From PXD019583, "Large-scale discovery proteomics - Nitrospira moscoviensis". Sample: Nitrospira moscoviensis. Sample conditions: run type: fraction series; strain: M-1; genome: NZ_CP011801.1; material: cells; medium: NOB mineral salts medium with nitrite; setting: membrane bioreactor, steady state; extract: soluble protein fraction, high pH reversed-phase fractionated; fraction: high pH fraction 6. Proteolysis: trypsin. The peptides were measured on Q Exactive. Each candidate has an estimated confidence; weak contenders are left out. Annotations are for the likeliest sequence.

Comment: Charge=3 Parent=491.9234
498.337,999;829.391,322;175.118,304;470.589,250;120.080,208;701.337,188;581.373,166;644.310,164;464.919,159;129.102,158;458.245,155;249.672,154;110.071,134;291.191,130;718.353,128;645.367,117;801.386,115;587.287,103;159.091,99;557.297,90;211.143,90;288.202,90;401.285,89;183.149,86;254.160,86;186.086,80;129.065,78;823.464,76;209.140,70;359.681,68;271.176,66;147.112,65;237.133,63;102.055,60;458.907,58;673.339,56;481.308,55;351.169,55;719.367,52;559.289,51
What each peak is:
  498.337 y4
  829.391 b8
  175.118 y1
  470.589 parent-CH4SO+++
  120.080 imm(F)
  701.337 b7
  581.373 y5-CH4SO
  644.310 b6
  458.245 b4
  249.672 y4++
  645.367 y5
  587.287 b5
  211.143 internal PL
  288.202 y2
  401.285 y3
  183.149 internal PL-CO
  254.160 b2
  186.086 internal GQ
  271.176 y2-NH3
  237.133 b2-NH3
  102.055 imm(E)
  673.339 a7
  481.308 y4-NH3
  351.169 b7++
Putative IDs: {"RPGFEGGQM(ox)PLIR": "confident"}
Chemical formula: C64H104N20O18S; Precursor error: -5.0 ppm; Intensity explained: 72%; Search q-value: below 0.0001; Protein match: Large ribosomal subunit protein uL15 (rplO, A0A0K2G9M5); Taxon: Nitrospira moscoviensis